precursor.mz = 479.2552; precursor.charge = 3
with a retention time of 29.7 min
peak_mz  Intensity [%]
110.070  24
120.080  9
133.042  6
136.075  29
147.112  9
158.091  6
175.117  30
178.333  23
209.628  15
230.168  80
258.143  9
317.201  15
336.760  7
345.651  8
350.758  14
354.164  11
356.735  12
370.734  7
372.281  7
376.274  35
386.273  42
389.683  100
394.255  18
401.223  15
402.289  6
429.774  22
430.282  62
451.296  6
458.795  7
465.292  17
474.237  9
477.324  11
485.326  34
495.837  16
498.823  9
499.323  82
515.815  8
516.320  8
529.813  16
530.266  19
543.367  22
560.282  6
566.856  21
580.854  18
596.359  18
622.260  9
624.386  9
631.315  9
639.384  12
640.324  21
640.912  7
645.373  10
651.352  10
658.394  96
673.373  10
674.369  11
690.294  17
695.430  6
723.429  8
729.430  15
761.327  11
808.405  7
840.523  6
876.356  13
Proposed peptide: [+229.1629]-SLLDAC[+57.0215]ESRR (0.99)
Modifications: a TMT 6/10/11-plex tag on the N-terminus and carbamidomethylation on C6
Elemental formula: C55[13C]4H103N18[15N]O20S
Theoretical neutral mass: 1434.7452 Da
Matched intensity: 46%
Backbone bonds with an ion: 7 of 9
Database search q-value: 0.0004
Organism: Homo sapiens
Neutral mass: 1434.744 Da
Order not shown by the fragments: C6-E7, S8-R9
What each peak is:
ion	m/z
y1	175.12
y3^2	209.63
y5^2	354.16
y6^2	389.68
y9^2	560.28
b1	317.20
b2	430.28
b3	543.37
b4	658.39
b5	729.43
b9^2	631.32
y1-NH3	158.09
y3-NH3	401.22
y4-NH3	530.27
y5-NH3	690.29
y5-NH3^2	345.65
y6-NH3	761.33
y7-NH3	876.36
a2	402.29
Imm-C(cam)	133.04
cleaved tag	230.17

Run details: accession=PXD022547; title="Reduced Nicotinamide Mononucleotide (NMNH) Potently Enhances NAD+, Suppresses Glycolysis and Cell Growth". The sample was taken from Homo sapiens. Sample conditions: material: cultured cells. Digestion of the proteins employed trypsin. Recorded with HCD fragmentation (instrument: Orbitrap Fusion Lumos).